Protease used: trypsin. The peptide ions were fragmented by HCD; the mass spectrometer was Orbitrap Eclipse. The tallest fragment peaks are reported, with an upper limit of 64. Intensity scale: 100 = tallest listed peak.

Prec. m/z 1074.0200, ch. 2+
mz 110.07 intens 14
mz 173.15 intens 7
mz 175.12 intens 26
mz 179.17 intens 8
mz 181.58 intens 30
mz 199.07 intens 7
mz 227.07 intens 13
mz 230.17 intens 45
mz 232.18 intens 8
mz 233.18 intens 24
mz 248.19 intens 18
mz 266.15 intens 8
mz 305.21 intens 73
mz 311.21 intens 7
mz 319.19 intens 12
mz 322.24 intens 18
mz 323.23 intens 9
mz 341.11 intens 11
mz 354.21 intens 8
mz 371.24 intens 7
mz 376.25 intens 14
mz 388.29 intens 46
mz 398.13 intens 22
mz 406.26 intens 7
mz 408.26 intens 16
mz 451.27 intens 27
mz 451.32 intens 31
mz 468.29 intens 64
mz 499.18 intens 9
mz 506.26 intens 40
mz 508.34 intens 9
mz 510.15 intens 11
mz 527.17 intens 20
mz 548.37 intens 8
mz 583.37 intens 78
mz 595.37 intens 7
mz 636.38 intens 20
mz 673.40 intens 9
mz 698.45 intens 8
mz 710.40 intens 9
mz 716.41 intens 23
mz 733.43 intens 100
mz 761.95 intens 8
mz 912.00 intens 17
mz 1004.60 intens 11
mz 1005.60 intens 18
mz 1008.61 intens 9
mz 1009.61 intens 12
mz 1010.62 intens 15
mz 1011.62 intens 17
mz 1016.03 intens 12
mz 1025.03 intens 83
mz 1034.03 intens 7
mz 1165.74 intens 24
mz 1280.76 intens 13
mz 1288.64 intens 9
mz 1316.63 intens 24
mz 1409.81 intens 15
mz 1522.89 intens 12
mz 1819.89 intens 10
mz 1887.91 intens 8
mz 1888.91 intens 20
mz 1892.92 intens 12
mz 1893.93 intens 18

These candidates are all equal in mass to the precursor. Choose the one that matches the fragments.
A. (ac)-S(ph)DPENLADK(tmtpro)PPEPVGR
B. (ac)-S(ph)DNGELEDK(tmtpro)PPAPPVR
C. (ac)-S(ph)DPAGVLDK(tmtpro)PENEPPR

B
Series b and y, matched ions: 2 for A, 12 for B and 2 for C.

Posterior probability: 99%
Assigned peaks:
ion	m/z
y7+	733.43
prec-H3PO4++	1025.03
y8++	583.37
intact tag	305.21
y4+	468.29
y4-NH3+	451.27
y1+	175.12
b9-H3PO4+	1316.63
y8+	1165.74
y7-NH3+	716.41
b4-H3PO4+	398.13
b5-H3PO4+	527.17
y6+	636.38
y14++	912.00
y10+	1409.81
b2-H3PO4+	227.07
y9+	1280.76
y11+	1522.89
b3-H3PO4+	341.11
y11++	761.95
y3-NH3+	354.21
int PPA	266.15
int K(tmtpro)PPA	698.45
y3+	371.24